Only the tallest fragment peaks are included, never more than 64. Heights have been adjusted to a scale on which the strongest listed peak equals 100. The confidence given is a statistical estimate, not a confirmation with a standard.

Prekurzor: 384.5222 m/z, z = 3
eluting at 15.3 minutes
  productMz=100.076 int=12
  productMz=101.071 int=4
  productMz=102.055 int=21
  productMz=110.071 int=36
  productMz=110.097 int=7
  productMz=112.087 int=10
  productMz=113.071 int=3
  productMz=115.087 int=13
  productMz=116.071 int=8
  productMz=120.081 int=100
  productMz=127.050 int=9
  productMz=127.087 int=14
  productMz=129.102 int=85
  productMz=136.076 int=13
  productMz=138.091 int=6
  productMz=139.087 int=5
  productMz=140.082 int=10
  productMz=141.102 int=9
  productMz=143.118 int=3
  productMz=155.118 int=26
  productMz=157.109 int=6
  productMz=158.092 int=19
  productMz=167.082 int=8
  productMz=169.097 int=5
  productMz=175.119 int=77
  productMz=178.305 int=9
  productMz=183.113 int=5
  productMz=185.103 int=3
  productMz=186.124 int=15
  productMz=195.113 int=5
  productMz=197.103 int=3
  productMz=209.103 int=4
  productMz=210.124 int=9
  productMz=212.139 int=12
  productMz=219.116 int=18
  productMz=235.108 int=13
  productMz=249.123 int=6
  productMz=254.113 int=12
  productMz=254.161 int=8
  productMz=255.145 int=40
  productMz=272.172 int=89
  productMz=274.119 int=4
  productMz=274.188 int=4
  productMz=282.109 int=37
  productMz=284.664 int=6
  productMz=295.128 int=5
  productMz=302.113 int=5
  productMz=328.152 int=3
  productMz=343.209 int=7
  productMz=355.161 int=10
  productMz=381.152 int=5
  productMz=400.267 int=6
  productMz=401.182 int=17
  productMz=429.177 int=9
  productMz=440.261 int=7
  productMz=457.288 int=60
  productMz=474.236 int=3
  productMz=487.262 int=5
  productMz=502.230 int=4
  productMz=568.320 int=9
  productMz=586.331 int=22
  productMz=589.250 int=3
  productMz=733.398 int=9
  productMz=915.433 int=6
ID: MTGEFEGKPR
Confidence: 65%
Competing matches: M[Oxidation]VGDFEGKPR, 25%
Observed mass: 1150.545 Da
Fragment matches (best match):
175.119 y1
272.172 y2
400.267 y3
457.288 y4
586.331 y5
733.398 y6
157.109 y1-H2O
158.092 y1-NH3
254.161 y2-H2O
255.145 y2-NH3
440.261 y4-NH3
568.320 y5-H2O
284.664 y5-H2O++
186.124 int(GK)
102.055 Imm-E
112.087 Imm-R-NH3
120.081 Imm-F

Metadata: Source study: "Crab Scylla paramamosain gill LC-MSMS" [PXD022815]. This sample is of Scylla paramamosain origin. Label-free proteomics of mud crab gills to study responses to low (5 ppt) and high (33 ppt) salinity compared with 25 ppt control, after 6 hours and 10 days of exposure. Three individuals per group were sampled. For digestion, trypsin was used. MS2 spectra: HCD, acquired on Orbitrap Fusion Lumos.